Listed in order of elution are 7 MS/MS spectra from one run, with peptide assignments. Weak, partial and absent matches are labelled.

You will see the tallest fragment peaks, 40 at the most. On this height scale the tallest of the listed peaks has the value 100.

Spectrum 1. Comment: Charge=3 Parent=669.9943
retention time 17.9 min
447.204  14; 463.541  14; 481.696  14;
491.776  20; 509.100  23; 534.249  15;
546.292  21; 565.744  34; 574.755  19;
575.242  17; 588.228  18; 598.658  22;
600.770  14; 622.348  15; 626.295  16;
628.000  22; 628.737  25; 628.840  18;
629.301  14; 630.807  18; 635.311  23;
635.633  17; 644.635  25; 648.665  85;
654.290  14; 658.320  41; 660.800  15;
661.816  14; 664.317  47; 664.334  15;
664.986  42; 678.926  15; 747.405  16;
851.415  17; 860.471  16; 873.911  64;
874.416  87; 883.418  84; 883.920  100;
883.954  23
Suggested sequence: NKGM(ox)NVEEETLIEKDSR
Probability correct: 90%
Alternative assignments: none
Precursor mass error: +1.6 ppm | Explained intensity: 52% | Bonds covered: 5 of 16 | Protein: Mucin 13, cell surface associated (MUC13, E1BAQ3)
Identified fragments: 447.204 (b4); 565.744 (b10-18^2+); 574.755 (b10^2+); 648.665 (precursor-64^3+); 664.317 (precursor-17^3+); 747.405 (y6); 851.415 (y15-64^2+); 860.471 (y7); 873.911 (b15^2+); 874.416 (y15-18^2+); 883.418 (y15^2+); 883.920 (y15^2+ isotope)

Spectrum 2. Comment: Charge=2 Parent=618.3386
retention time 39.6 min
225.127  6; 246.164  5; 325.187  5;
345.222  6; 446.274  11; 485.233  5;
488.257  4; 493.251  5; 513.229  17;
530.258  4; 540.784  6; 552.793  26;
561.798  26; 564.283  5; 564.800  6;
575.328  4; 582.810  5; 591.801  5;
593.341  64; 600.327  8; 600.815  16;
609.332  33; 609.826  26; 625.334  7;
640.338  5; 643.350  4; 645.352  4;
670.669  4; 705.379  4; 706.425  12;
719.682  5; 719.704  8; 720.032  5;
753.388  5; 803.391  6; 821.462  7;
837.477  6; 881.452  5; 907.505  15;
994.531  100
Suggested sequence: LQSSNIFTVAR
Probability correct: 99%
Alternative assignments: none
Precursor mass error: -3.5 ppm | Explained intensity: 72% | Bonds covered: 7 of 10
Identified fragments: 225.127 (b2-17); 345.222 (y3); 446.274 (y4); 513.229 (b5-17); 530.258 (b5); 552.793 (y10-18^2+); 561.798 (y10^2+); 575.328 (y5-18); 593.341 (y5); 609.332 (precursor-18^2+); 609.826 (precursor-17^2+); 625.334 (b6-18); 706.425 (y6); 907.505 (y8); 994.531 (y9)

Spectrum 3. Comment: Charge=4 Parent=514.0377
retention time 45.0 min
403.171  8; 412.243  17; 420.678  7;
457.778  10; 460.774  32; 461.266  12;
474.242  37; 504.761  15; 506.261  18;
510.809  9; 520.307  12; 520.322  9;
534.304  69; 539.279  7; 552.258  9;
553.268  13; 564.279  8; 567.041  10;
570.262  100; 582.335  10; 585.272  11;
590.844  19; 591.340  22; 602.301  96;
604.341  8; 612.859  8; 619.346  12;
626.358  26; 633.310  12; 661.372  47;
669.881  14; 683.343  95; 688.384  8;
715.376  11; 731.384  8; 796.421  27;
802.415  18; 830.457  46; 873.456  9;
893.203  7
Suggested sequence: KARPQELPFLASIQNQGR
Probability correct: 90%
Alternative assignments: none
Precursor mass error: -0.6 ppm | Explained intensity: 44% | Bonds covered: 8 of 17 | Protein: Azurocidin (AZU1, A0AAA9RU90)
Identified fragments: 412.243 (b7^2+); 460.774 (b8^2+); 474.242 (y4); 534.304 (b9^2+); 582.335 (b10-17^2+); 585.272 (y5-17); 590.844 (b10^2+); 602.301 (y5); 626.358 (b11^2+); 661.372 (b12-17^2+); 669.881 (b12^2+); 802.415 (y7); 873.456 (y8)

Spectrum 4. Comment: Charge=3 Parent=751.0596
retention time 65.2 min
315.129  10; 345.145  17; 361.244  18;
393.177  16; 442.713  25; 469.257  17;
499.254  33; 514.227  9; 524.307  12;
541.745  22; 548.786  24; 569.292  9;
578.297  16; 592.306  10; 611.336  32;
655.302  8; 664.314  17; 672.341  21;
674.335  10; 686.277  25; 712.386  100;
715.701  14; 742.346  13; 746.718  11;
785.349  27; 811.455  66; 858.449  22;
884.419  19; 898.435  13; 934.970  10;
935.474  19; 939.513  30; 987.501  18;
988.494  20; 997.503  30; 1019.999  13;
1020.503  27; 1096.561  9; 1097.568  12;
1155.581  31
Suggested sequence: LVPNM(ox)TPEVVSEQVTSYLTK
Probability correct: 99%
Alternative assignments: none
Precursor mass error: +5.2 ppm | Explained intensity: 54% | Bonds covered: 11 of 19 | Protein: Cytosolic non-specific dipeptidase (CNDP2, Q3ZC84)
Identified fragments: 361.244 (y3); 524.307 (y4); 569.292 (y10-18^2+); 578.297 (y10^2+); 611.336 (y5); 672.341 (b6); 686.277 (int PNM(ox)TPE); 712.386 (y6); 811.455 (y7); 898.435 (b8); 939.513 (y8); 997.503 (b9); 1019.999 (y18^2+); 1020.503 (y18^2+ isotope); 1096.561 (b10); 1097.568 (b10 isotope); 1155.581 (y10)

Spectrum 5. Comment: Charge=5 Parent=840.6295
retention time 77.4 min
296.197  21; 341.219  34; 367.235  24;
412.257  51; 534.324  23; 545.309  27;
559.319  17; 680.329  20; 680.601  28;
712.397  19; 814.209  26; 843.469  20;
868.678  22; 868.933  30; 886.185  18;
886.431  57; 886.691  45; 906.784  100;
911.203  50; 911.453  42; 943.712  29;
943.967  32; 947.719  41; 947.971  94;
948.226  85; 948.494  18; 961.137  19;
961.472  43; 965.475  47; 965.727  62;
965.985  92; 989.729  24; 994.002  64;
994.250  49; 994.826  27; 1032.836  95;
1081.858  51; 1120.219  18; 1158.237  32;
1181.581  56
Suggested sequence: LNLAFVANLFNTYPGLHKPDNNDIDVNLLEGESKEER
Probability correct: 90%
Alternative assignments: none
Precursor mass error: +3.3 ppm | Explained intensity: 29% | Bonds covered: 9 of 36 | Protein: Plastin-1 (PLS1, A6H742)
Identified fragments: 341.219 (b3); 412.257 (b4); 559.319 (b5); 712.397 (b7-17); 843.469 (b8); 906.784 (y24^3+); 961.137 (y25^3+); 961.472 (y25^3+ isotope); 994.826 (y26^3+); 1032.836 (y27^3+); 1081.858 (y28^3+)

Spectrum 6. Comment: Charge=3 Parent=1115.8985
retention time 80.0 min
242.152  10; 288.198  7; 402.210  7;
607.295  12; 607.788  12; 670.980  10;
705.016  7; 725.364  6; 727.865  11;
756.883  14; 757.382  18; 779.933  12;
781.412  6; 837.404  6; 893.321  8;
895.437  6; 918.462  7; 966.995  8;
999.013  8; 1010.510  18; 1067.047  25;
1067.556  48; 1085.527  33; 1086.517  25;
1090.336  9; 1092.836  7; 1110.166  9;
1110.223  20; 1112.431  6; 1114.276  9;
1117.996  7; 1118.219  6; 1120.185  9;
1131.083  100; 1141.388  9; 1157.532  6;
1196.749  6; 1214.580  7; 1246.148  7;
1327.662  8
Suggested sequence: SLAEVANQLLDRFTFEGQIQPDDQDNLLR
Probability correct: 60%
Alternative assignments: another sequence or form 40%
Identified fragments: 242.152 (int QL); 607.295 (y10^2+); 727.865 (y12^2+); 1010.510 (b18^2+); 1067.047 (b19^2+); 1067.556 (b19^2+ isotope); 1085.527 (y9); 1110.223 (precursor-17^3+); 1131.083 (b20^2+)

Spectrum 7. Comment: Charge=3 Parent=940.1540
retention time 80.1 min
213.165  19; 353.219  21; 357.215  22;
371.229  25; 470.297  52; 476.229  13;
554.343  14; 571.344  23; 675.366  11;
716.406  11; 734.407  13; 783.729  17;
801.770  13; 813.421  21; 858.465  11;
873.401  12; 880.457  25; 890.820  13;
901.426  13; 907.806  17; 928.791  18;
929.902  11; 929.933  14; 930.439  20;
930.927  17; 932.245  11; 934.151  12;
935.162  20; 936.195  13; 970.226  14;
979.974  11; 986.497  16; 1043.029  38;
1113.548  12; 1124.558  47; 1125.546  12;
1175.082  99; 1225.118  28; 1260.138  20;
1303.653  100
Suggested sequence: VISAVTYIISM(ox)FEDDKELYPVIEK
Probability correct: 90%
Alternative assignments: none
Precursor mass error: +0.1 ppm | Explained intensity: 57% | Bonds covered: 8 of 23 | Protein: Glutamyl aminopeptidase (ENPEP, Q32LQ0)
Identified fragments: 353.219 (b4-18); 371.229 (b4); 470.297 (b5); 571.344 (b6); 716.406 (b7-18); 734.407 (b7); 929.933 (y15^2+); 930.439 (y15^2+ isotope); 934.151 (precursor-18^3+); 986.497 (y16^2+); 1043.029 (y17^2+); 1124.558 (y18^2+); 1175.082 (y19^2+); 1260.138 (y21^2+); 1303.653 (y22^2+)

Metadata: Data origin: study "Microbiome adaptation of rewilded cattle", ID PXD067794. Derived from Bos taurus. Recorded for this sample: material: feces; setting: rewilded free-ranging herd, forest and coastal foraging; extract: microbial cell protein, in-gel tryptic digest. The digest was prepared with trypsin. Mass spectrometer used: timsTOF Pro.